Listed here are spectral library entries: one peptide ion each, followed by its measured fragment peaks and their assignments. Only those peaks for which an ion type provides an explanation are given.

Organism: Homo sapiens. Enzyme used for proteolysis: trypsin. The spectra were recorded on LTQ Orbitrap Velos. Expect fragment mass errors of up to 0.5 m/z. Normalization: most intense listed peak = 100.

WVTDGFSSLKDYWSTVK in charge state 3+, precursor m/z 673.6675
258.1	39	a2
286.0	32	b2
620.2	17	y5
621.2	8	y5 iso1
657.2	28	y11 2+
817.1	29	y14 2+
867.3	100	y15 2+
908.1	13	y16-H2O 2+
917.2	38	y16 2+
How sure: near certain, 99%